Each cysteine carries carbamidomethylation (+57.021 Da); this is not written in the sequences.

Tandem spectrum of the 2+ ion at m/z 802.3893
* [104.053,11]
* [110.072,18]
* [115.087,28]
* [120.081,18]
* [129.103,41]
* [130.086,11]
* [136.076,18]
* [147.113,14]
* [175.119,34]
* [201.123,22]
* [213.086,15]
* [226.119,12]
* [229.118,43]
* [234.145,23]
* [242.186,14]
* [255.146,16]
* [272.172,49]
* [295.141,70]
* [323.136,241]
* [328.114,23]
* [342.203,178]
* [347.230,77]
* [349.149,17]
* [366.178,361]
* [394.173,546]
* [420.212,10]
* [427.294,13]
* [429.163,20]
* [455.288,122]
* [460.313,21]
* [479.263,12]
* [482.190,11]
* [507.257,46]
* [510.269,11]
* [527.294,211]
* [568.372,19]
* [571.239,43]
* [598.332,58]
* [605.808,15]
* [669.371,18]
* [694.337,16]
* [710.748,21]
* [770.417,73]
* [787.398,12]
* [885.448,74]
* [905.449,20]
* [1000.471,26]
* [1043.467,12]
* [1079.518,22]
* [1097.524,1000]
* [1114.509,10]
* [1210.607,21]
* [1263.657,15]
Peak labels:
mz,ion
175.119,y1
272.172,y2
527.294,y5
598.332,y6
669.371,y7
770.417,y8
885.448,y9
1000.471,y10
1097.524,y11
1210.607,y12
605.808,y12^2
323.136,b4
394.173,b5
507.257,b6
255.146,y2-NH3
510.269,y5-NH3
1079.518,y11-H2O
295.141,a4
366.178,a5
479.263,a6
213.086,int. PD
226.119,int. GPA
328.114,int. PDD
429.163,int. PDDT
571.239,int. PDDTAA
Proposed peptide: [-17.0265]-QGGPALPDDTAAPSAPR
Confidence in the match: firm
Modifications: cyclisation to pyroglutamate on the N-terminus; Chemical formula: C68H106N20O25; Theoretical neutral mass: 1602.7638 Da; Precursor error: +0.2 ppm; Cleavages seen: 11 of 16; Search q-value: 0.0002; Source protein: Intraflagellar transport protein 43 (30M24.315, Q586Q5); Location: 208-224; Order not shown by the fragments: Q1-P4, P13-A15

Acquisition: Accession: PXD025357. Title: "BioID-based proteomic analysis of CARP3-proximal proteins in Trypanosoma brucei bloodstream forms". organism=Trypanosoma brucei. Conditions of this sample: material: cells; time: bloodstream form. Peptides were generated by digestion with trypsin. The experiment used Q Exactive as its mass spectrometer. Fragments with a clear isotope pattern were recalculated as singly charged ions.